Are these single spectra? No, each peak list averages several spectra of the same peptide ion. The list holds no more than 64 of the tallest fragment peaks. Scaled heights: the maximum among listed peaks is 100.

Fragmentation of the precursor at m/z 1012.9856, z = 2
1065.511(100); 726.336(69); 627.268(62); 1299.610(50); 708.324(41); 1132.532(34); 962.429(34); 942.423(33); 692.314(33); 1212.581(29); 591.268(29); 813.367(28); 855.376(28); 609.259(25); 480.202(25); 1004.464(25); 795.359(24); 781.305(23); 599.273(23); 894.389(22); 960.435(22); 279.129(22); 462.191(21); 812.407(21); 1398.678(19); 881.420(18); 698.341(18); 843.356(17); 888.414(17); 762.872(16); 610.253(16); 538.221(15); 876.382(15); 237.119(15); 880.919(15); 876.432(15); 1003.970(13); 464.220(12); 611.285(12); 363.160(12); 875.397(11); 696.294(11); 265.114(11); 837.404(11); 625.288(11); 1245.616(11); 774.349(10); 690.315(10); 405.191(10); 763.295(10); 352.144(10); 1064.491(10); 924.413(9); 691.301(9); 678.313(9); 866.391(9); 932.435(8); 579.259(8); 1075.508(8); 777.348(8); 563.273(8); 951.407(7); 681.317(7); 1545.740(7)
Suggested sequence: TYSQFVSFPIYTWEEK, almost certain
Elemental formula: C98H133N19O28
Explained intensity: 66%
Cleavages seen: 11 of 15
Stretches of unproven order: T1-Y2, P9-I10, E14-K16
Peak annotations: a2 237.119, b2 265.114, b3 352.144, int(SQF) 363.160, y3 405.191, b4-H2O 462.191, b4 480.202, y4 591.268, a5 599.273, b5-H2O 609.259, b5-H2O iso1 610.253, b5 627.268, y5 692.314, a6 698.341, b6-H2O 708.324, b6 726.336, b7-H2O 795.359, b7 813.367, y13 2+ 837.404, y6 855.376, y14 2+ 880.919, y14 2+ iso1 881.420, a8 932.435, b8-H2O 942.423, b8 960.435, prec-H2O 2+ 1003.970, prec-NH3 2+ 1004.464, y8 1065.511, y9 1212.581, y10 1299.610, y11 1398.678, y12 1545.740

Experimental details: The sample is from Zea mays. Ion dissociation was performed by CID.